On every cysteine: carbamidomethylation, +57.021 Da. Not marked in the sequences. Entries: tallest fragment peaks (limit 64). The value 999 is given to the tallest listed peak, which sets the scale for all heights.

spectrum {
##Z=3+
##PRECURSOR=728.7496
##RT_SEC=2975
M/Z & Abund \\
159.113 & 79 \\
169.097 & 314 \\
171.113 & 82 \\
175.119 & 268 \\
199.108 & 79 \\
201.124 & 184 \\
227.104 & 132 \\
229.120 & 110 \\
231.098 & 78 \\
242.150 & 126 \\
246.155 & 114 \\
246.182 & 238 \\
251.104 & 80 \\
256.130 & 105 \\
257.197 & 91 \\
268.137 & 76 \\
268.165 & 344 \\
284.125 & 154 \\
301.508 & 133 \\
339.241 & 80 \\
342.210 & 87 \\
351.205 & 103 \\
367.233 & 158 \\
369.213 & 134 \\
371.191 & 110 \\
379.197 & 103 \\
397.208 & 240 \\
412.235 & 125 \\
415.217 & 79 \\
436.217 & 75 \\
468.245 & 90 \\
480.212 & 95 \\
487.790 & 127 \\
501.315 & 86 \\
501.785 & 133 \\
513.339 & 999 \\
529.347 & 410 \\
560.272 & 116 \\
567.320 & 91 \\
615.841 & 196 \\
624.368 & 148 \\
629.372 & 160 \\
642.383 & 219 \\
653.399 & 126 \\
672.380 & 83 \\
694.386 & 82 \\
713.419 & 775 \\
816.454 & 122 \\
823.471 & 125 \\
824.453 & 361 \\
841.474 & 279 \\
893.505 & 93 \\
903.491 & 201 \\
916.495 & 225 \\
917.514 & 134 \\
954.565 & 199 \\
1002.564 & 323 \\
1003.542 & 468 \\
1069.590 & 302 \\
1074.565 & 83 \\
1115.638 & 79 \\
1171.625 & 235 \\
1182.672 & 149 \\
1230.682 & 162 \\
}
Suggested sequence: KKPEGIYSVIDLQAEPAVVK
Probability: 99%
Modified residues: none
Calculated monoisotopic mass: 2183.2202 Da
Precursor mass error: +3.1 ppm
Backbone bonds with an ion: 13 of 19
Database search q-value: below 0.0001
Protein: Small ribosomal subunit protein bS6 (rpsF, A0ABY6IBE3)
Protein positions: 54-73
Order taken from the database: P3-E4, G5-I6, P16-V18, V19-K20
Assigned peaks: 513.339 (y5); 713.419 (y7); 824.453 (y8-NH3); 268.165 (int(PAV)); 1002.564 (b9); 169.097 (int(PA)); 1069.590 (y10); 841.474 (y8); 397.208 (int(PEGI)); 246.182 (y2); 642.383 (y6); 903.491 (b8); 954.565 (y9); 615.841 (b11++); 201.124 (int(ID-CO)); 1230.682 (b11); 367.233 (int(PAVV)); 284.125 (int(PEG)); 1182.672 (y11); 624.368 (y6-H2O); 501.785 (b9++); 227.104 (int(PE)); 242.150 (b4++); 653.399 (b6); 412.235 (y8-H2O++); 823.471 (y8-H2O); 816.454 (b7); 560.272 (int(PEGIY)); 229.120 (int(ID)); 257.197 (b2); 672.380 (b12++); 171.113 (int(GI)); 251.104 (int(YS)); 199.108 (int(PE-CO)); 1115.638 (b10); 415.217 (int(SVID))

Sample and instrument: The sample under study is from Streptomyces peucetius subsp. caesius. Digestion protease: trypsin. Fragmentation by HCD; spectra measured on Q Exactive HF.